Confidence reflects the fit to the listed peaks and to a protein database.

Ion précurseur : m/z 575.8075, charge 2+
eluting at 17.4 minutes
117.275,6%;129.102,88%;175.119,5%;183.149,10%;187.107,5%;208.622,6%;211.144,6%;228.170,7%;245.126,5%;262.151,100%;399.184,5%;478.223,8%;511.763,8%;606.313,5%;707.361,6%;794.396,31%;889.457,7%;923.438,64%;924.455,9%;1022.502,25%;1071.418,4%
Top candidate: KVESTKTDSR (0.99)
Modifications: none
Molecular formula: C46H83N15O19
Calculated mass: 1149.5990 Da
Mass error: +1.3 ppm
Intensity explained: 67%
Cleavages seen: 8 of 9
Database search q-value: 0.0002
Protein's organism: Homo sapiens
Measured neutral mass: 1149.600 Da
Residues the ladder does not order: T7-D8
Peak identities: y1 = 175.119, y2 = 262.151, y4 = 478.223, y5 = 606.313, y6 = 707.361, y7 = 794.396, y8 = 923.438, y9 = 1022.502, y9++ = 511.763, b2 = 228.170, b8 = 889.457, y2-NH3 = 245.126, b2-NH3 = 211.144

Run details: Sample origin: Homo sapiens. Sample details: run type: fraction series; material: kidney cortex biopsy, pooled; fraction: gel slice 19. The sample was digested using trypsin. The measurements were made on Q Exactive HF.